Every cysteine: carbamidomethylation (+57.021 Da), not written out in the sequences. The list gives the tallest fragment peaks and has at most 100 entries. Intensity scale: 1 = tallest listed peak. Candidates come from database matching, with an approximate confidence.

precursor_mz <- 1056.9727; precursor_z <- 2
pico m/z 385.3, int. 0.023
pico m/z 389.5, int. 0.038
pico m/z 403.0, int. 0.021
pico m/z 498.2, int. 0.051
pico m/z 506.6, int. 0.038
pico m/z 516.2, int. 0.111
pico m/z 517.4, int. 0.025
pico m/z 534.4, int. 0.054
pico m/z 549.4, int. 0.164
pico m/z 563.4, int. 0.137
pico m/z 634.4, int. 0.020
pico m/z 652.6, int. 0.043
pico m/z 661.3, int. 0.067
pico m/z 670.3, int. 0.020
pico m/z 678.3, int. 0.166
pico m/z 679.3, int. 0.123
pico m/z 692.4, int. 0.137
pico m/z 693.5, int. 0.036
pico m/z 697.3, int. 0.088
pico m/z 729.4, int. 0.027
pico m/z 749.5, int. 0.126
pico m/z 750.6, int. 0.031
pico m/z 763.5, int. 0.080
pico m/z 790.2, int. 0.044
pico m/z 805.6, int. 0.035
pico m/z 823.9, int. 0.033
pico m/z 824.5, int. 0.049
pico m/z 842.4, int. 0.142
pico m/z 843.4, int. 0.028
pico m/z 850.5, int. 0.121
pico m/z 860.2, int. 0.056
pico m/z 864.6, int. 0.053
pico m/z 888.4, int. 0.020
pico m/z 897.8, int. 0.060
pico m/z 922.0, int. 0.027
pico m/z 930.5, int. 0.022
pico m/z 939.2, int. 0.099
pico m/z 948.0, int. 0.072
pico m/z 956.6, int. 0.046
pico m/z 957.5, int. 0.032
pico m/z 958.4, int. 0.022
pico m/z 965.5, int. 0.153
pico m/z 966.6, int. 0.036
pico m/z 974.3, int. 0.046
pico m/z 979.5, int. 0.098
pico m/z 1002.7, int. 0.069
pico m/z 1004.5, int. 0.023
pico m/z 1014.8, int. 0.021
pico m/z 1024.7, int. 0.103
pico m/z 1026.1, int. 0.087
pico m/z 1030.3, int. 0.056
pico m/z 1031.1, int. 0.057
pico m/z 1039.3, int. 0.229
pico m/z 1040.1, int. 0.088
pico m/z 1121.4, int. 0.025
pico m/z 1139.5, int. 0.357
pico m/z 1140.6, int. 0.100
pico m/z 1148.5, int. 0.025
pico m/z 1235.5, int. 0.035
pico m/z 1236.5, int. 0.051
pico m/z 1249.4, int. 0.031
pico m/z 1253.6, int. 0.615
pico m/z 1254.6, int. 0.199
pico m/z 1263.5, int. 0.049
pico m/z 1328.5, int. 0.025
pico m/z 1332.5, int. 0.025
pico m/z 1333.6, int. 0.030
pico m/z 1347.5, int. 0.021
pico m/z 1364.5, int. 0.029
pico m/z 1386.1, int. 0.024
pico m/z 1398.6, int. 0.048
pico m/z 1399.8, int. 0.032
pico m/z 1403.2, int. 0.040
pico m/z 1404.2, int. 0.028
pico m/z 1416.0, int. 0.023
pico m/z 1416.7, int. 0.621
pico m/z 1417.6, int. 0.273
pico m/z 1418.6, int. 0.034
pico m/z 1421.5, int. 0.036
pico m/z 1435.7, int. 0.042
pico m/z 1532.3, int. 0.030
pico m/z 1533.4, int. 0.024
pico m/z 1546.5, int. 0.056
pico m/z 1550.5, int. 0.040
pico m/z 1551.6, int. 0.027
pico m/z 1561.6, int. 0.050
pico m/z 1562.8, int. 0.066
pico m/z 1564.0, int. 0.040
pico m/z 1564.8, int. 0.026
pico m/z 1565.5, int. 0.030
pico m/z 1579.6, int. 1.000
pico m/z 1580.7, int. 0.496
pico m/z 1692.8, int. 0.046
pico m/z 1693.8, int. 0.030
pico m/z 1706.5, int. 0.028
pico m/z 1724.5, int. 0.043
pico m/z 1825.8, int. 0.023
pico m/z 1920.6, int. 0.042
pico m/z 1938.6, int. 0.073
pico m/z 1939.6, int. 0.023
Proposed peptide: no reliable match
Observed mass: 2111.931 Da

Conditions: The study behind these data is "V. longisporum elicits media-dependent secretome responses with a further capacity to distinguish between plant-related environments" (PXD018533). The sample was prepared from Verticillium longisporum. Cleavage enzyme: trypsin. Spectra from LTQ Orbitrap Velos, fragmentation method CID. Fragment tolerance: 0.5 m/z.